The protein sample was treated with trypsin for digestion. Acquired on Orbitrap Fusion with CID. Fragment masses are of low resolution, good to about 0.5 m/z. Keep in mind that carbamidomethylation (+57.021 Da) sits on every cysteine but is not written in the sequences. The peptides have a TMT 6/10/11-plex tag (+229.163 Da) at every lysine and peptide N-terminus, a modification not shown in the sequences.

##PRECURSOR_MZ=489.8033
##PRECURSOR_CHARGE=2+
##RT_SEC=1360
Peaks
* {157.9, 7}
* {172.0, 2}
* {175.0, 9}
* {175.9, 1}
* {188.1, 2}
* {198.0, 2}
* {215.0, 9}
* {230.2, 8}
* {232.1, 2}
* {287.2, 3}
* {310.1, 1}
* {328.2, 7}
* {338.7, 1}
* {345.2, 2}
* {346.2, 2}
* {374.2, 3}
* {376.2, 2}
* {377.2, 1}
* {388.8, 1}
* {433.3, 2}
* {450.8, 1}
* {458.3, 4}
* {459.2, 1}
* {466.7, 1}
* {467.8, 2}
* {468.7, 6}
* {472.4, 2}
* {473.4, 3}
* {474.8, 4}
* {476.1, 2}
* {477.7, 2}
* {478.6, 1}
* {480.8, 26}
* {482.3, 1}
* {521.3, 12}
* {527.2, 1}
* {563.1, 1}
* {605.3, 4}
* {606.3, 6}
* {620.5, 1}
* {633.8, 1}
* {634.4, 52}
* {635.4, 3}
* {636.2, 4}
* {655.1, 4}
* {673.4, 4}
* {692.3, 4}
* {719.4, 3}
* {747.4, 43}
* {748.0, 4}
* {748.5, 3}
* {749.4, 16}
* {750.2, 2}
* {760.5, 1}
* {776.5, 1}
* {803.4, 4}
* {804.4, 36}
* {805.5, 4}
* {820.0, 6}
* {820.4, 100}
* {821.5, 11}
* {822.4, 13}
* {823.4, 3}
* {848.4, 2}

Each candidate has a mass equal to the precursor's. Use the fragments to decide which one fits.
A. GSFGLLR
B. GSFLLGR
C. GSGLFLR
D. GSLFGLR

Best fit: B
Ion matches (b and y): 9 for A, 13 for B, 6 for C and 8 for D.

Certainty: high
Marked peaks:
b4: 634.4
b5: 747.4
b6: 804.4
parent-H2O^2+: 480.8
b3: 521.3
y1: 175.0
y2-NH3: 215.0
y4^2+: 230.2
y3-NH3: 328.2
y5: 605.3
y6: 692.3
b6 13C: 805.5
y4: 458.3
b4 13C: 635.4
b2: 374.2
b1: 287.2
a5: 719.4
y2: 232.1
y4 13C: 459.2